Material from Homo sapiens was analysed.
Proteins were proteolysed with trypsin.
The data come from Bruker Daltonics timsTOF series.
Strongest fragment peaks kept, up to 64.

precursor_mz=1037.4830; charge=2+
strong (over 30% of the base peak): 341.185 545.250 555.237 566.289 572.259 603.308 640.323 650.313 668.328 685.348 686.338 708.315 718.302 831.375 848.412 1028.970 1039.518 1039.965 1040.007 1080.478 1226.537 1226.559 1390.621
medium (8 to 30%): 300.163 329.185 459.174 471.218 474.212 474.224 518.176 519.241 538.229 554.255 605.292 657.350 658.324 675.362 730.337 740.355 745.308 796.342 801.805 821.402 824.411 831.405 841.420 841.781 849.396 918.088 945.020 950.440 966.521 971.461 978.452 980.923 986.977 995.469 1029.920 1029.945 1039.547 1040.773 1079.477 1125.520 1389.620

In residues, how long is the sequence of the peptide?
17 residues in total.

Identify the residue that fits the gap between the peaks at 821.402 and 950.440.
The peaks are 129.038 apart, matching glutamate (E) with residue mass 129.043.

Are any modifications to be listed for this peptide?
Nope.

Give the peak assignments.
474.224 [y4] | 545.250 [y5 +A] | 708.315 [y6 +Y] | 821.402 [y7 +L] | 950.440 [y8 +E] | 1079.477 [y9 +E] | 1226.559 [y10 +F] | 1389.620 [y11 +Y] | 980.923 [y16++] | 329.185 [b3 +LTN] | 572.259 [b5 +EN] | 685.348 [b6 +L] | 848.412 [b7 +Y] | 995.469 [b8 +F] | 341.185 [y3-H2O] | 554.255 [b5-H2O] | 555.237 [b5-NH3] | 668.328 [b6-NH3] | 831.375 [b7-NH3] | 978.452 [b8-NH3] | 657.350 [a6] | 1028.970 [prec-NH3++] | 471.218 [int. NENL] | 519.241 [int. FEEL]

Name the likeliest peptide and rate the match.
  LTNENLYFEELYADDPK (prob. 99%)